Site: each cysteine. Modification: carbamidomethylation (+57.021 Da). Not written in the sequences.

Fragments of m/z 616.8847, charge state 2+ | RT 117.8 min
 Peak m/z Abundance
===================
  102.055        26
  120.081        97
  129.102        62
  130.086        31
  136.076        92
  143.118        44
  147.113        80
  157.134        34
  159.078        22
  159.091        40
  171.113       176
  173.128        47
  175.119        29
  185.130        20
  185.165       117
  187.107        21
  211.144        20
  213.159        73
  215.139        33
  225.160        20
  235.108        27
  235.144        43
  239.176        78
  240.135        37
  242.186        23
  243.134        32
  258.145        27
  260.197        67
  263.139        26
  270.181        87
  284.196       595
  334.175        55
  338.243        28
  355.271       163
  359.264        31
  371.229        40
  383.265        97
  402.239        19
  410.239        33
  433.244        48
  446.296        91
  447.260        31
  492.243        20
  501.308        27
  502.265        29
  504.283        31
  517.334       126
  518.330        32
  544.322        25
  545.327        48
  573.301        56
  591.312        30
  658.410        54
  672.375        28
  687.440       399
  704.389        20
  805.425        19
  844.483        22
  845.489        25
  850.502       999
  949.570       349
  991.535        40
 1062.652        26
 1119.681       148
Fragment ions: 147.113 y1, 260.197 y2, 359.264 y3, 446.296 y4, 517.334 y5, 687.440 y7, 850.502 y8, 949.570 y9, 1062.652 y10, 1119.681 y11, 171.113 b2, 284.196 b3, 383.265 b4, 129.102 y1-18, 130.086 y1-17, 242.186 y2-18, 143.118 a2, 355.271 a4, 159.078 internal AS, 185.165 internal LV-28, 187.107 internal SV, 213.159 internal LV, 235.108 internal YA, 235.144 internal VY-28, 240.135 internal VAS-18, 258.145 internal VAS, 263.139 internal VY, 270.181 internal GLV, 334.175 internal VYA, 371.229 internal ASVL, 433.244 internal GLVY, 447.260 internal LVYA, 136.076 imm Y
Peptide candidates:
* LGLVYAVASVLK, probability 0.99
Modifications: none
Mass error: +0.7 ppm
Matched intensity: 80%
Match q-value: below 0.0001
Precursor neutral mass: 1231.755 Da

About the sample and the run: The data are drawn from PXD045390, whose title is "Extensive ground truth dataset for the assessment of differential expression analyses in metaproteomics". Proteins were proteolysed with trypsin. The spectra come from Orbitrap Exploris 480, and fragmentation was by HCD.